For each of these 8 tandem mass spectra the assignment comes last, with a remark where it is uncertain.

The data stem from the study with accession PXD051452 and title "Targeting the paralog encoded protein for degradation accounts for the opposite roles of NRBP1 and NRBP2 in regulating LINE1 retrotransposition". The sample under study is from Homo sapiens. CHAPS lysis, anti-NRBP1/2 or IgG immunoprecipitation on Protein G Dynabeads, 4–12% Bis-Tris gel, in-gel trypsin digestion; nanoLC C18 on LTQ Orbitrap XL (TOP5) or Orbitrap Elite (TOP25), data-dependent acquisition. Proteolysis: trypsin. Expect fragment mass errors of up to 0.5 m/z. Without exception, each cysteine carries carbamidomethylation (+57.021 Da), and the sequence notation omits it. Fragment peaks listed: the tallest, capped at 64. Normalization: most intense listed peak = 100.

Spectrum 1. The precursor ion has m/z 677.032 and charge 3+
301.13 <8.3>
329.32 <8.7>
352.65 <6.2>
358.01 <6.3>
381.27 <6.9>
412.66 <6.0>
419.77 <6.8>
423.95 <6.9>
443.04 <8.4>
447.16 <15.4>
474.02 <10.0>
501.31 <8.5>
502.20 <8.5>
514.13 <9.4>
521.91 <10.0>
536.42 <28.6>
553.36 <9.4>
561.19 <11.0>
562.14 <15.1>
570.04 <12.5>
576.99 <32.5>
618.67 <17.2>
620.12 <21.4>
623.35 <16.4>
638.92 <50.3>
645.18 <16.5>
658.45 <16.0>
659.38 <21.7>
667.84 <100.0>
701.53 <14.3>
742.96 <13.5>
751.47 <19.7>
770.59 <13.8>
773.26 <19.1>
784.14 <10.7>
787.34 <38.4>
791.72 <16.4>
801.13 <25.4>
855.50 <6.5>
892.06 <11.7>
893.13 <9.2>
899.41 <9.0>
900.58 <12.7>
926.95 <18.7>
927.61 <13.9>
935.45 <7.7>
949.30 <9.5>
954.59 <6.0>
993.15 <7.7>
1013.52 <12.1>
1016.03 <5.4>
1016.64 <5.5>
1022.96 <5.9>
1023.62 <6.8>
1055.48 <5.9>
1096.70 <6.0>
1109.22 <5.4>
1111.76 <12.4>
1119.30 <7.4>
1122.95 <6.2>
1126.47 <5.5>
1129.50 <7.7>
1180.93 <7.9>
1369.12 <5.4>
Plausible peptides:
* DGQKVESGVLTKPVE(+14.02)AETK [weak, 50%]
* DGQKVESGVLTKPVEAE(+14.02)TK [very weak, 35%]
* none of these [very weak, 15%]
Labelled peaks under the best match: 301.13 (b(3)), 329.32 (b(6)++), 501.31 (y(14)+++), 576.99 (y(16)+++), 638.92 (y(18)+++), 751.47 (y(14)++), 773.26 (a(8)), 787.34 (y(7)), 801.13 (y(15)++ or b(8)), 900.58 (b(9)), 1013.52 (b(10)), 1016.64 (y(9)), 1129.50 (y(10))

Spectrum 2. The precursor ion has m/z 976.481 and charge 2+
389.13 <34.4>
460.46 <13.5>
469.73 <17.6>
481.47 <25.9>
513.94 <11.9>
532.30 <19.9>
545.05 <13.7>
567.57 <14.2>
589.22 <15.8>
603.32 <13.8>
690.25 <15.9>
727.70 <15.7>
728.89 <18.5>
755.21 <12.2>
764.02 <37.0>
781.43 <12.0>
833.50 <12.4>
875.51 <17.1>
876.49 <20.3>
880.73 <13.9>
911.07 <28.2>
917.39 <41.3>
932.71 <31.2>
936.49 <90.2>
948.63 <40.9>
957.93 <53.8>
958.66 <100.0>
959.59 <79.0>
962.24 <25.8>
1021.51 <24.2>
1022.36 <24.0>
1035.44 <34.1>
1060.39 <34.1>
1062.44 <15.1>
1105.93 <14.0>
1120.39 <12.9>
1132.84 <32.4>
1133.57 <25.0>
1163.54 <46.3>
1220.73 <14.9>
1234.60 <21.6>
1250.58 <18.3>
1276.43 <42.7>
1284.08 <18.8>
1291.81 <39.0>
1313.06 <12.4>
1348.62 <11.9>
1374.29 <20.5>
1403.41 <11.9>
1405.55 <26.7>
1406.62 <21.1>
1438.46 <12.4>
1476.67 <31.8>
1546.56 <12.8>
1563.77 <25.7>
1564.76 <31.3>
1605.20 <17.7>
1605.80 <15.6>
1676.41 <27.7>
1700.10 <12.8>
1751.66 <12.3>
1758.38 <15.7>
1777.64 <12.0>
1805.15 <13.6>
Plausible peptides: no peptide assigned

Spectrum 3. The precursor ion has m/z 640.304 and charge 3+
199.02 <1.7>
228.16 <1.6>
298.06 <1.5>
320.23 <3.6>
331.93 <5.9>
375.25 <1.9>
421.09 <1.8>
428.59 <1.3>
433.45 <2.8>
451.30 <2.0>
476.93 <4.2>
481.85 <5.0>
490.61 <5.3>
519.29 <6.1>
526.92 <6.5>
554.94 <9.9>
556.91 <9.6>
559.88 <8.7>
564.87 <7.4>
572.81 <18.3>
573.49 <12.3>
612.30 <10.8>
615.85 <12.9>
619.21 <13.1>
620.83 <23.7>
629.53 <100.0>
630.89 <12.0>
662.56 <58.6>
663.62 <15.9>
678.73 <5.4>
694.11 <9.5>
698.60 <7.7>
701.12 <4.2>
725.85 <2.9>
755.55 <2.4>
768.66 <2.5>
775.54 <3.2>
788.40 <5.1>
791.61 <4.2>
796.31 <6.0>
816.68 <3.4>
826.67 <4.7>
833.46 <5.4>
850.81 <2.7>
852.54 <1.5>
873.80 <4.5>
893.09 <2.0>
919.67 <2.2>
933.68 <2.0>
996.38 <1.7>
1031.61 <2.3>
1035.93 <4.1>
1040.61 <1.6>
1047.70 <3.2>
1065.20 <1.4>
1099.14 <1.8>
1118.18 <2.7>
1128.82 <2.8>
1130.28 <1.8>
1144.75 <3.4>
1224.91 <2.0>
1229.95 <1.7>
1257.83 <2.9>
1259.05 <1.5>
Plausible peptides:
* SGM(+15.99)SHE(+14.02)EDQLIPNLYR [weak, 50%]
* SGM(+15.99)SHEE(+14.02)DQLIPNLYR [very weak, 25%]
* none of these [very weak, 25%]
Labelled peaks under the best match: 320.23 (y(2)-H2O), 331.93 (y(5)++), 572.81 (b(10)++), 629.53 (b(11)++), 630.89 (y(10)++), 662.56 (y(5)), 663.62 (y(5) isotope), 775.54 (y(6)), 788.40 (b(7)), 791.61 (b(14)++), 1031.61 (b(9))

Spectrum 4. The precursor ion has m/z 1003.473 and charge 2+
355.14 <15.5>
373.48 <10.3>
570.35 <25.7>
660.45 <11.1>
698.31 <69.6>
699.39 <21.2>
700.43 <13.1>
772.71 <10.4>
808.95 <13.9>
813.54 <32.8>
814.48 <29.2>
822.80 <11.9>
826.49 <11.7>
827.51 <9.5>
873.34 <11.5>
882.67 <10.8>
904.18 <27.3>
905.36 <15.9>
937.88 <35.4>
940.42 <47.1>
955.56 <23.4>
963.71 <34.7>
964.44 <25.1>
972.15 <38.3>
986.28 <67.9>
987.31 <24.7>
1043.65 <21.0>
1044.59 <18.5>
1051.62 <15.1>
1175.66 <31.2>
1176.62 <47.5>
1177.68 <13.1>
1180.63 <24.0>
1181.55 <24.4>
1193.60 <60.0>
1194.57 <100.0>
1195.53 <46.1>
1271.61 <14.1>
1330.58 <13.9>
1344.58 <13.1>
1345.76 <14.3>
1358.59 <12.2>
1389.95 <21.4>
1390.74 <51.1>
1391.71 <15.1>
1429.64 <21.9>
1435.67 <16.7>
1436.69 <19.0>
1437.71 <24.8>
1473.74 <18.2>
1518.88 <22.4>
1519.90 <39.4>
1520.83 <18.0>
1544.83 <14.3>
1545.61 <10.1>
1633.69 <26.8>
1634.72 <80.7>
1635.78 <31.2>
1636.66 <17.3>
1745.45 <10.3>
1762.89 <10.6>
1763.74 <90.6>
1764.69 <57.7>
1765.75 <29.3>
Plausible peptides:
* SLYVAEYHSE(+14.02)PVEDEKP [strong, 85%]
* none of these [very weak, 15%]
Source protein: Probable ATP-dependent RNA helicase DDX6 (DDX6, P26196) | Organism: Homo sapiens
Labelled peaks: 373.48 (y(3)), 772.71 (y(13)++), 813.54 (y(7)), 826.49 (b(7)), 963.71 (b(8)), 1043.65 (y(9)), 1175.66 (b(10)-H2O), 1180.63 (y(10)), 1193.60 (b(10)), 1389.95 (b(12)), 1518.88 (b(13)), 1633.69 (b(14)), 1762.89 (b(15))

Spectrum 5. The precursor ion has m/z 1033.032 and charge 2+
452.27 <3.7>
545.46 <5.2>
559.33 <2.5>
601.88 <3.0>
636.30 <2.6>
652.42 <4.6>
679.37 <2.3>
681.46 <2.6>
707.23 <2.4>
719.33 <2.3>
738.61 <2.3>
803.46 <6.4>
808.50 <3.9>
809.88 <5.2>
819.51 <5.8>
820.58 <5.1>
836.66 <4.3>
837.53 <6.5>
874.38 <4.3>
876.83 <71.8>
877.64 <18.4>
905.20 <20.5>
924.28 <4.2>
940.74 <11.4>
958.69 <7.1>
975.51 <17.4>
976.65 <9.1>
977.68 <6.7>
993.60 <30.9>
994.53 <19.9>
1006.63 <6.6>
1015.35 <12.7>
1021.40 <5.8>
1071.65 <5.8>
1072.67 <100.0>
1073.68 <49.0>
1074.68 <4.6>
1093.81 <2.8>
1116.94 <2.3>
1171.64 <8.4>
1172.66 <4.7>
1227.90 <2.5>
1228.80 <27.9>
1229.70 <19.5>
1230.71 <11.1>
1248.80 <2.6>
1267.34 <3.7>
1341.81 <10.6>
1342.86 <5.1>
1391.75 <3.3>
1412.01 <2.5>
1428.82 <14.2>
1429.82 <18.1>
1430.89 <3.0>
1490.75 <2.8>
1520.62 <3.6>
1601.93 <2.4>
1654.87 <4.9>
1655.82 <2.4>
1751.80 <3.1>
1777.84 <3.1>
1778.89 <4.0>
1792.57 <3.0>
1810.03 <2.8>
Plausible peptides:
* GQAGPPESLGVPTAQ(+0.98)EASVLR [very strong, 98%]
Source protein: Nuclear receptor corepressor 2 (NCOR2, Q9Y618) | Organism: Homo sapiens
Labelled peaks: 545.46 (y(5)), 707.23 (b(8)-NH3), 803.46 (y(7)), 819.51 (b(9)-H2O), 837.53 (b(9)), 874.38 (y(8)), 876.83 (y(17)++), 905.20 (y(18)++), 940.74 (y(19)++), 975.51 (y(9) or b(11)-H2O), 993.60 (b(11)), 994.53 (b(11) isotope), 1072.67 (y(10)), 1073.68 (y(10) isotope), 1171.64 (y(11)), 1172.66 (y(11) isotope), 1228.80 (y(12)), 1229.70 (y(12) isotope), 1341.81 (y(13)), 1342.86 (y(13) isotope), 1391.75 (b(15)), 1428.82 (y(14)), 1654.87 (y(16)), 1655.82 (y(16) isotope), 1777.84 (b(19)), 1778.89 (b(19) isotope)

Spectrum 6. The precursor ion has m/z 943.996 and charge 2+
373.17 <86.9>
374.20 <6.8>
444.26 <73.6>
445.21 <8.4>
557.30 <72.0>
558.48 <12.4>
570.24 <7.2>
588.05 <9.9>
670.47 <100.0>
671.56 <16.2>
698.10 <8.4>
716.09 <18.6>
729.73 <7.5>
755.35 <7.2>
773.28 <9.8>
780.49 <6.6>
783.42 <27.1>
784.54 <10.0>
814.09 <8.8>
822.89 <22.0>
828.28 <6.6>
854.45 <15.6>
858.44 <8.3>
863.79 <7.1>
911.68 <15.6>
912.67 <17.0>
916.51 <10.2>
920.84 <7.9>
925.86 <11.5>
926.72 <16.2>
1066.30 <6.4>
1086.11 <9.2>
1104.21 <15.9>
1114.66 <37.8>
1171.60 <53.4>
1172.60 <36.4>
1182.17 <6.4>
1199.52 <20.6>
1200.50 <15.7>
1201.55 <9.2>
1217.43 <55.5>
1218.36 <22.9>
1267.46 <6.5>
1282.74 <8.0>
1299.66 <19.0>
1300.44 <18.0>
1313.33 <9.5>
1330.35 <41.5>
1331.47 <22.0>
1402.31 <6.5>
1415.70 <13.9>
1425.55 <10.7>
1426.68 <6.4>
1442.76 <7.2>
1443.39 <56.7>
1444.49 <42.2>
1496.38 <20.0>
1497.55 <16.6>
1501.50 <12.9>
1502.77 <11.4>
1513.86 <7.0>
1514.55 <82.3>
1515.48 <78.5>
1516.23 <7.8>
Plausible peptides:
* IEE(+14.02)SDQGPYAIILAPTR [moderate, 75%]
* IE(+14.02)ESDQGPYAIILAPTR [very weak, 10%]
* none of these [very weak, 15%]
Source protein: Probable ATP-dependent RNA helicase DDX23 (DDX23, Q9BUQ8) | Organism: Homo sapiens
Labelled peaks under the best match: 373.17 (y(3)), 374.20 (y(3) isotope), 444.26 (y(4)), 557.30 (y(5)), 558.48 (y(5) isotope), 570.24 (b(5)-H2O), 588.05 (b(5)), 670.47 (y(6)), 671.56 (y(6) isotope), 698.10 (b(6)-H2O), 716.09 (b(6)), 755.35 (b(7)-H2O), 773.28 (b(7)), 783.42 (y(7)), 784.54 (y(7) isotope), 814.09 (y(15)-H2O++), 822.89 (y(15)++), 854.45 (y(8)), 1104.21 (b(10)), 1114.66 (y(10)), 1171.60 (y(11)), 1172.60 (y(11) isotope), 1199.52 (b(11)-H2O), 1217.43 (b(11)), 1218.36 (b(11) isotope), 1299.66 (y(12)), 1330.35 (b(12)), 1331.47 (b(12) isotope), 1415.70 (a(13)), 1425.55 (b(13)-H2O), 1501.50 (y(14)), 1514.55 (b(14)), 1515.48 (b(14) isotope)

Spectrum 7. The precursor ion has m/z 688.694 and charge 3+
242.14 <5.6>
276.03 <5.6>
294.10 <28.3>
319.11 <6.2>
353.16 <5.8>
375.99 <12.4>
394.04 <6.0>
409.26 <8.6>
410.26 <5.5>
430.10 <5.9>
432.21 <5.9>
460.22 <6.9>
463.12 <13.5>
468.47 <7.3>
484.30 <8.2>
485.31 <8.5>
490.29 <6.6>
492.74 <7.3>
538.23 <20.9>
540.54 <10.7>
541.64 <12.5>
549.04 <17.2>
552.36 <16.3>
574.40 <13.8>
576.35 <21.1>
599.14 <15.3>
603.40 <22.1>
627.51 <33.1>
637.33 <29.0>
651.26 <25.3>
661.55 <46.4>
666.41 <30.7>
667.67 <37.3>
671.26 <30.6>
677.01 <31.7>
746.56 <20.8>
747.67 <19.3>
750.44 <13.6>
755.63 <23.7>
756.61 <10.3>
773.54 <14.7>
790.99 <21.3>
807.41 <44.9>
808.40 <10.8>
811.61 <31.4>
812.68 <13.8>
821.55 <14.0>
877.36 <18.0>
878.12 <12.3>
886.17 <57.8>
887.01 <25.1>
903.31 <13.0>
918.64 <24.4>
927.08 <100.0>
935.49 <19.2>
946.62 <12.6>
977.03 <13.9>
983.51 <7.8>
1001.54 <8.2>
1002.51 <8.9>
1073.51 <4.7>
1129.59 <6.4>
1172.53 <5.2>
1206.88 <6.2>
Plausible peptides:
* LKLEAE(+14.02)LGNM(+15.99)QGLVEDFK [moderate, 80%]
* LKLE(+14.02)AELGNM(+15.99)QGLVEDFK [very weak, 5%]
* none of these [very weak, 15%]
Source protein: Keratin, type II cytoskeletal 8 (KRT8, P05787) | Organism: Homo sapiens
Labelled peaks under the best match: 242.14 (b(2)), 294.10 (y(2)), 319.11 (y(5)++), 375.99 (y(6)++), 409.26 (y(3)), 468.47 (y(8)++), 484.30 (b(4)), 538.23 (y(4)), 541.64 (y(9)++), 599.14 (y(10)++), 627.51 (y(11)++), 637.33 (y(5)), 651.26 (y(17)+++), 750.44 (y(6)), 755.63 (y(13)++ or b(14)-NH3++), 790.99 (y(14)++), 807.41 (y(7)), 808.40 (y(7) isotope), 811.61 (b(7)), 812.68 (b(7) isotope), 886.17 (b(16)++), 935.49 (y(8)), 1129.59 (b(10))

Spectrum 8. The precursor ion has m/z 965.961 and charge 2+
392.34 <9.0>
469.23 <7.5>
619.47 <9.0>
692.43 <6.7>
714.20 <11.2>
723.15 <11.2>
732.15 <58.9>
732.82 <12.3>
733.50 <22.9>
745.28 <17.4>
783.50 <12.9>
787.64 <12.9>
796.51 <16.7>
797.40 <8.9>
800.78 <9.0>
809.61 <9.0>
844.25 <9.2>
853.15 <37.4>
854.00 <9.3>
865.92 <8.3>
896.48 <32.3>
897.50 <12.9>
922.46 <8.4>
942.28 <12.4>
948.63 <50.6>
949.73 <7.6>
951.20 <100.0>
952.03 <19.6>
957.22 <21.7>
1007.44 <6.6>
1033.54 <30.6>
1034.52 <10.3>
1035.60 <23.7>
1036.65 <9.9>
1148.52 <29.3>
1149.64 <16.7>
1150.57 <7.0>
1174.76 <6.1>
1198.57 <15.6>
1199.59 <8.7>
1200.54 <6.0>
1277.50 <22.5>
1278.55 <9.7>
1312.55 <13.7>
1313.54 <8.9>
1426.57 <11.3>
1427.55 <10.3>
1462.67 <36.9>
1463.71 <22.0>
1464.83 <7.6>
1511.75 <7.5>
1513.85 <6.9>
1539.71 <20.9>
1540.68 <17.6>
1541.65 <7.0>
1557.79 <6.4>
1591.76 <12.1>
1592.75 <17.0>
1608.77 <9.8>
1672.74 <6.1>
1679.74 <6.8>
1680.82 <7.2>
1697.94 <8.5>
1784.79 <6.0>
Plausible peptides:
* (+26.02)-SLLEGQEDHYNNLSASK [moderate, 70%]
* none of these [very weak, 30%]
Labelled peaks: 392.34 (y(4)), 469.23 (b(4)), 619.47 (y(6)), 732.15 (y(13)++), 733.50 (y(7)), 783.50 (b(7)), 796.51 (y(14)++), 853.15 (y(15)++), 896.48 (y(8)), 897.50 (y(8) isotope), 957.22 (precursor-H2O++), 1007.44 (a(9)), 1033.54 (y(9)), 1034.52 (y(9) isotope), 1035.60 (b(9)), 1036.65 (b(9) isotope), 1148.52 (y(10)), 1149.64 (y(10) isotope), 1198.57 (b(10)), 1199.59 (b(10) isotope), 1277.50 (y(11)), 1278.55 (y(11) isotope), 1312.55 (b(11)), 1313.54 (b(11) isotope), 1426.57 (b(12)), 1427.55 (b(12) isotope), 1462.67 (y(13)), 1463.71 (y(13) isotope), 1511.75 (a(13)), 1539.71 (b(13)), 1540.68 (b(13) isotope), 1591.76 (y(14)), 1608.77 (b(14)-H2O), 1679.74 (b(15)-H2O), 1697.94 (b(15)), 1784.79 (b(16))